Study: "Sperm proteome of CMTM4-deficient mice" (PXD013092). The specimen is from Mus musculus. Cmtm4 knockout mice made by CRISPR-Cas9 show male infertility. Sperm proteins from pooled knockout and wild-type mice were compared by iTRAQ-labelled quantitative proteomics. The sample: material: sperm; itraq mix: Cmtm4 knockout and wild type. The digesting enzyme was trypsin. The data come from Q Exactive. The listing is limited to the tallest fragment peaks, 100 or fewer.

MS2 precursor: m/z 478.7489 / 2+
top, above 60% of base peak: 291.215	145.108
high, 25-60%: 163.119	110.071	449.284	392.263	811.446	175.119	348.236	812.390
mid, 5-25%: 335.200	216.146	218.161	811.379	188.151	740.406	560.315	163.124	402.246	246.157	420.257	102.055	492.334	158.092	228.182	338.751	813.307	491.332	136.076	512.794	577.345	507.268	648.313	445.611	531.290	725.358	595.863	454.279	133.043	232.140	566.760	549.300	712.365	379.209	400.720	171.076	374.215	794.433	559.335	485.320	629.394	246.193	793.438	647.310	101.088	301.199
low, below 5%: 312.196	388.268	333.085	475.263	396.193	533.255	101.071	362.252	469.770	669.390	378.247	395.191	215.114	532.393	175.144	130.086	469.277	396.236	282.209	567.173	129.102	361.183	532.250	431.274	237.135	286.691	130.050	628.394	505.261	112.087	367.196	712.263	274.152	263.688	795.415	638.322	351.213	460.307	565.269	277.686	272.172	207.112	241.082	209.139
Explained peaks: 175.12 y(1)+, 374.22 y(4)+, 475.26 y(5)+, 638.32 y(6)+, 232.14 b(1)+, 725.36 b(6)+, 158.09 y(1)-NH3+, 215.11 y(2)-NH3+, 565.27 b(4)-H2O+, 112.09 imm R-NH3, 136.08 imm Y, 145.11 cleaved tag
Peptide: [iTRAQ4plex]-SSYTAAGR
Probability correct: 0.90
Chemical formula: C37[13C]3H65N12[15N]O14
Intensity explained: 14%
Bonds covered: 6 of 7
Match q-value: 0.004
Taxon: Mus musculus
Measured neutral mass: 955.483 Da
Residues the ladder does not order: none